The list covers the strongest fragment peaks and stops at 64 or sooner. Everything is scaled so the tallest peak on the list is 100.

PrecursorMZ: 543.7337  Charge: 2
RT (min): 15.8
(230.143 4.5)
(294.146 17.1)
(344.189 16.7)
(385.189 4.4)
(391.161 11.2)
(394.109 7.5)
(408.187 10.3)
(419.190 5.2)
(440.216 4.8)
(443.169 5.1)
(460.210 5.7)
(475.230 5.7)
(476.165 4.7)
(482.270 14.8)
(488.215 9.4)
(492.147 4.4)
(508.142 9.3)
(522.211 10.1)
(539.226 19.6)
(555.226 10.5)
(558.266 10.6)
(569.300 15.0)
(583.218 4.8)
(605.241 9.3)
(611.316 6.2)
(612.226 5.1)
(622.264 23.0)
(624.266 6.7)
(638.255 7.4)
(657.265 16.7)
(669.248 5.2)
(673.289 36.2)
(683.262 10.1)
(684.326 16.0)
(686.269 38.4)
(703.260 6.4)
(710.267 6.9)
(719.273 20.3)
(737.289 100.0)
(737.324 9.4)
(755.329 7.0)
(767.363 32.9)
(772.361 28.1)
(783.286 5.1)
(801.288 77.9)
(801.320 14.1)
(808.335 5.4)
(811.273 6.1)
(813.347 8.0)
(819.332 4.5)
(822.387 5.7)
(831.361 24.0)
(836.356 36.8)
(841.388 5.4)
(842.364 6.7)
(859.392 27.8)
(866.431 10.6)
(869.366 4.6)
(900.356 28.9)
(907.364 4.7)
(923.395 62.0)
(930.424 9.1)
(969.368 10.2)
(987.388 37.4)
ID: VSVDM(+15.99)MNM(+15.99)K
Estimated confidence: 75%
Other contenders: VSVDMM(+15.99)NM(+15.99)K, 25%
Localization is not certain.
Observed mass: 1085.453 Da
Matched peaks, taking the likeliest candidate:
(230.143 4.5) = none
(294.146 17.1) = y2
(344.189 16.7) = y3-CH4SO
(385.189 4.4) = none
(391.161 11.2) = y3-NH3
(394.109 7.5) = internal DM(+15.99)M
(408.187 10.3) = y3
(419.190 5.2) = none
(440.216 4.8) = none
(443.169 5.1) = none
(460.210 5.7) = none
(475.230 5.7) = y4-CH4SO
(476.165 4.7) = none
(482.270 14.8) = none
(488.215 9.4) = none
(492.147 4.4) = none
(508.142 9.3) = none
(522.211 10.1) = none
(539.226 19.6) = y4
(555.226 10.5) = none
(558.266 10.6) = none
(569.300 15.0) = none
(583.218 4.8) = none
(605.241 9.3) = none
(611.316 6.2) = none
(612.226 5.1) = none
(622.264 23.0) = y5-CH4SO
(624.266 6.7) = none
(638.255 7.4) = none
(657.265 16.7) = none
(669.248 5.2) = none
(673.289 36.2) = none
(683.262 10.1) = none
(684.326 16.0) = none
(686.269 38.4) = y5
(703.260 6.4) = none
(710.267 6.9) = none
(719.273 20.3) = none
(737.289 100.0) = y6-CH4SO
(737.324 9.4) = none
(755.329 7.0) = none
(767.363 32.9) = none
(772.361 28.1) = none
(783.286 5.1) = none
(801.288 77.9) = y6
(801.320 14.1) = none
(808.335 5.4) = none
(811.273 6.1) = none
(813.347 8.0) = none
(819.332 4.5) = none
(822.387 5.7) = none
(831.361 24.0) = none
(836.356 36.8) = y7-CH4SO
(841.388 5.4) = none
(842.364 6.7) = none
(859.392 27.8) = none
(866.431 10.6) = none
(869.366 4.6) = none
(900.356 28.9) = y7
(907.364 4.7) = none
(923.395 62.0) = y8-CH4SO
(930.424 9.1) = none
(969.368 10.2) = y8-H2O
(987.388 37.4) = y8

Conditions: Enzyme used for proteolysis: trypsin. Which instrument? timsTOF Pro.